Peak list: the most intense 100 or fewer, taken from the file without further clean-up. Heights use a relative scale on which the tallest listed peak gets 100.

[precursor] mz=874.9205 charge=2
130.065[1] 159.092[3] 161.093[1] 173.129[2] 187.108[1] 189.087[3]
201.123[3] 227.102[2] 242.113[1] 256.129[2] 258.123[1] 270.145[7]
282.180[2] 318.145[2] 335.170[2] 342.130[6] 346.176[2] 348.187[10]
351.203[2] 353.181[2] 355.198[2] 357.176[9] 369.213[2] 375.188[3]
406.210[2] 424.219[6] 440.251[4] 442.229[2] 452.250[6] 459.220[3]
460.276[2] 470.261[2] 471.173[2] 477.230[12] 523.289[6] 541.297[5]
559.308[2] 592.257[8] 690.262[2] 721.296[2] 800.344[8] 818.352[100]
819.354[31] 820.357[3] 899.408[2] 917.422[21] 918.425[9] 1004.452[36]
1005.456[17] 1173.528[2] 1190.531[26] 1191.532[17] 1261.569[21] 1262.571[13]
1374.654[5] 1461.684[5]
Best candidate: TSVSLAWSVPEDEGGSK [very high]
Formula: C75H117N19O29; Monoisotopic mass: 1747.8265 Da; Precursor mass error: -0.0 ppm; Intensity explained: 88%; Bonds covered: 12 of 16; Protein's organism: Mus musculus; Measured neutral mass: 1747.826 Da; Stretches of unproven order: T1-S2, G14-K17
Assigned peaks: y4+ (348.187), y5+ (477.230), y6+ (592.257), y7+ (721.296), y8+ (818.352), y9+ (917.422), y10+ (1004.452), y11+ (1190.531), y12+ (1261.569), y13+ (1374.654), y14+ (1461.684), b2+ (189.087), b4+ (375.188), b6+ (559.308), y8-H2O+ (800.344), y9-H2O+ (899.408), b3-H2O+ (270.145), b4-H2O+ (357.176), b5-H2O+ (470.261), b6-H2O+ (541.297), a2+ (161.093), internal SL-CO (173.129), internal SV (187.108), internal SL (201.123), internal PE (227.102), internal AW (258.123), internal PED (342.130), internal PEDE (471.173), imm(W) (159.092), y8+ isotope (819.354), y8+ 2nd isotope (820.357), y9+ isotope (918.425), y10+ isotope (1005.456), y11+ isotope (1191.532), y12+ isotope (1262.571)

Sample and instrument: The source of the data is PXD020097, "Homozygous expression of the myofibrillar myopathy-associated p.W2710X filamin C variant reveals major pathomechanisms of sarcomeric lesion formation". The origin of the sample is Mus musculus. enzyme=trypsin. Run on Q Exactive.